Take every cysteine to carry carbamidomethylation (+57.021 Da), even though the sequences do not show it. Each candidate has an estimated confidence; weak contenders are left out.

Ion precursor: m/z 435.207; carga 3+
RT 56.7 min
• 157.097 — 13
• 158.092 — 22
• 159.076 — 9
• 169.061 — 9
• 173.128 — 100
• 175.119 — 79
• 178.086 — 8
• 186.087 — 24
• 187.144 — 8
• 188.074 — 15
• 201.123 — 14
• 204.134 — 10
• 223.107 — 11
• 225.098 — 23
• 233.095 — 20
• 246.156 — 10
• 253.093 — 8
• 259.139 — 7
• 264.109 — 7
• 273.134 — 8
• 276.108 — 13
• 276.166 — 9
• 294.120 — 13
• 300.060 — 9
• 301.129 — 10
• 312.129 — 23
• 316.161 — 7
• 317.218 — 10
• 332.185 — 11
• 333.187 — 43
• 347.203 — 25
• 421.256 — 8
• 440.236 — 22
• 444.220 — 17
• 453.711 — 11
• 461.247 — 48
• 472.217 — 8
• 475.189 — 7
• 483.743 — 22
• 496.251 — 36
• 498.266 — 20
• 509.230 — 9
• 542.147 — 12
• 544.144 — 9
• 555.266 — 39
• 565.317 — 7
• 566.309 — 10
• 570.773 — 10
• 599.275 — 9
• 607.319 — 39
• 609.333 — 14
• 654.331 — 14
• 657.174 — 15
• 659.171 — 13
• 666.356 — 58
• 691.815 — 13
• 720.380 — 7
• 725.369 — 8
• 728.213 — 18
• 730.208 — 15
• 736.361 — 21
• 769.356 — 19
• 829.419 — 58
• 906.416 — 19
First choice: YSSHYGLYSAR
Conf.: almost certain, 99%
Close rivals: none in contention
Backbone bonds with an ion: 9 of 10
Stretches of unproven order: none
Peak labels:
• 157.097 — 13 n/a
• 158.092 — 22 y1-NH3
• 159.076 — 9 n/a
• 169.061 — 9 n/a
• 173.128 — 100 n/a
• 175.119 — 79 y1
• 178.086 — 8 n/a
• 186.087 — 24 n/a
• 187.144 — 8 n/a
• 188.074 — 15 n/a
• 201.123 — 14 n/a
• 204.134 — 10 n/a
• 223.107 — 11 a2
• 225.098 — 23 n/a
• 233.095 — 20 b2-H2O
• 246.156 — 10 y2
• 253.093 — 8 n/a
• 259.139 — 7 n/a
• 264.109 — 7 n/a
• 273.134 — 8 n/a
• 276.108 — 13 n/a
• 276.166 — 9 n/a
• 294.120 — 13 internal-SSH-H2O
• 300.060 — 9 n/a
• 301.129 — 10 n/a
• 312.129 — 23 internal-SSH
• 316.161 — 7 y3-NH3
• 317.218 — 10 n/a
• 332.185 — 11 n/a
• 333.187 — 43 y3
• 347.203 — 25 n/a
• 421.256 — 8 n/a
• 440.236 — 22 n/a
• 444.220 — 17 n/a
• 453.711 — 11 n/a
• 461.247 — 48 n/a
• 472.217 — 8 n/a
• 475.189 — 7 b4
• 483.743 — 22 y8^2
• 496.251 — 36 y4
• 498.266 — 20 n/a
• 509.230 — 9 n/a
• 542.147 — 12 n/a
• 544.144 — 9 n/a
• 555.266 — 39 n/a
• 565.317 — 7 n/a
• 566.309 — 10 n/a
• 570.773 — 10 y10^2
• 599.275 — 9 n/a
• 607.319 — 39 n/a
• 609.333 — 14 y5
• 654.331 — 14 n/a
• 657.174 — 15 n/a
• 659.171 — 13 n/a
• 666.356 — 58 y6
• 691.815 — 13 n/a
• 720.380 — 7 n/a
• 725.369 — 8 n/a
• 728.213 — 18 n/a
• 730.208 — 15 n/a
• 736.361 — 21 n/a
• 769.356 — 19 n/a
• 829.419 — 58 y7
• 906.416 — 19 n/a
Likely also present: SIGVGQYQHDVDQHR (4+), giving b2 201.12, y3 440.24, y4 555.27, y5 654.33, y6 769.36, y7 906.42

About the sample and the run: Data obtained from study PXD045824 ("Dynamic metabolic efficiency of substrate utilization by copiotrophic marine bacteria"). Species listed for the study: Alteromonas macleodii and Ruegeria pomeroyi DSS-3. Recorded for this sample: strain: DSS-3; material: cells; medium: acetate. Digestion was done with trypsin. Tandem mass spectra were obtained on Orbitrap Fusion.